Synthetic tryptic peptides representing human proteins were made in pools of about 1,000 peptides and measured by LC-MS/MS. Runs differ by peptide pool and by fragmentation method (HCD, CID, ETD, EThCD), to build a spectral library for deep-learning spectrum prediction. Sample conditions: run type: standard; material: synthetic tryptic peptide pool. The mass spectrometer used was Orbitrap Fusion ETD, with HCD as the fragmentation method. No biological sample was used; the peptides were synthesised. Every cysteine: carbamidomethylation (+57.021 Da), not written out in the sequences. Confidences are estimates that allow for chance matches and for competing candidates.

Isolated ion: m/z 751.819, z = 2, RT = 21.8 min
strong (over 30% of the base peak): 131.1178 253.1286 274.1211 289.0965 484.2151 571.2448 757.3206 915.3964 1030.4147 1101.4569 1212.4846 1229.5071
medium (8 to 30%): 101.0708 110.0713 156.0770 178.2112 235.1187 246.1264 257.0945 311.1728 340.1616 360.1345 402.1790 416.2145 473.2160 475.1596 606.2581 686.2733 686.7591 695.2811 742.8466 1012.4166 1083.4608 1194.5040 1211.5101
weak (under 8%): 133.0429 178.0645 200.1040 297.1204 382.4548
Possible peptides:
1) ICQADGTWSGSSPH	0.99
Elemental formula: C62H91N19O23S | Cleavages seen: 11 of 13 | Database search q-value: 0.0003 | Specificity: one end was not made by the enzyme | Order not fixed by the main ion series: G6-T7, G10-S11
Annotated peaks: y1 at 156.0770; y2 at 253.1286; y3 at 340.1616; y5 at 484.2151; y6 at 571.2448; y7 at 757.3206; y9 at 915.3964; y10 at 1030.4147; y11 at 1101.4569; y12 at 1229.5071; y13^2+ at 695.2811; b2 at 274.1211; b3 at 402.1790; b4 at 473.2160; y2-H2O at 235.1187; y10-H2O at 1012.4166; y11-H2O at 1083.4608; y12-H2O at 1211.5101; y12-NH3 at 1212.4846; y12-H2O^2+ at 606.2581; y13-H2O^2+ at 686.2733; y13-NH3^2+ at 686.7591; a2 at 246.1264; internal QA at 200.1040; internal CQ at 289.0965; internal CQA at 360.1345; internal CQAD at 475.1596; immonium Q at 101.0708; immonium H at 110.0713; immonium C(cam) at 133.0429